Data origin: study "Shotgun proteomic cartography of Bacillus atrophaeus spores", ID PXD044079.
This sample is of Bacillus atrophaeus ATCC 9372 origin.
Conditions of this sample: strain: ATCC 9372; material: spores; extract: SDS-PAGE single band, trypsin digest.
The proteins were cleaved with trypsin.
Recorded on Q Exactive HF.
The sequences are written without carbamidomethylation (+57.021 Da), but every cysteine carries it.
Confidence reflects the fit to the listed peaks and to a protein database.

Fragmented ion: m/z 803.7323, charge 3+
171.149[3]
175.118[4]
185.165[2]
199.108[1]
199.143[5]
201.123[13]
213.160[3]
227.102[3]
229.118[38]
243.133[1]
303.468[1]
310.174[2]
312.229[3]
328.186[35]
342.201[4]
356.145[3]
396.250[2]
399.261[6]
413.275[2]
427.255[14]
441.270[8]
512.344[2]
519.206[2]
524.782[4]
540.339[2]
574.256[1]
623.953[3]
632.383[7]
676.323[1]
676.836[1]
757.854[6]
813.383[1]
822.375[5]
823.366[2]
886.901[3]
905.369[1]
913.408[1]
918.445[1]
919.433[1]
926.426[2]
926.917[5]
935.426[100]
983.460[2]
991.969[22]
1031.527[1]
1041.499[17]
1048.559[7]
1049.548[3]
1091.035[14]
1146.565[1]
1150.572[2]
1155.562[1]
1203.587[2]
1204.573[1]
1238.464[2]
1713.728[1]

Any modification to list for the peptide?
None to report.

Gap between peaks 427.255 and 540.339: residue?
Gap: 113.084 | Match: leucine or isoleucine (L/I) | Residue mass: 113.084

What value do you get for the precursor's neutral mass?
2408.175 Da, which is the difference m/z − 1.00728 multiplied by 3.

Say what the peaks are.
mz,ion
171.149,internal VV-CO
175.118,y1
185.165,internal VI-CO
199.108,internal PE-CO
199.143,internal VV
201.123,a2
213.160,internal VI
227.102,internal PE
229.118,b2
310.174,b3-H2O
312.229,internal VVI
328.186,b3
356.145,internal PEE
399.261,a4
427.255,b4
441.270,internal EVVI
512.344,a5
519.206,internal PEEY
524.782,y9^2
540.339,b5
632.383,y5
676.323,y12^2
757.854,y13^2
822.375,y14^2
886.901,y15^2
918.445,y8-NH3
926.426,y16-H2O^2
926.917,y16-NH3^2
935.426,y16^2
983.460,y17-NH3^2
991.969,y17^2
1031.527,y9-NH3
1041.499,y18^2
1048.559,y9
1091.035,y19^2
1146.565,y10-NH3
1155.562,y20^2
1203.587,y11-NH3

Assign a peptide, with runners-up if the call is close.
1. VEVVIPEEYMGDIMGDITSRR (99%)

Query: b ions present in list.
b2, b3, b4 and b5.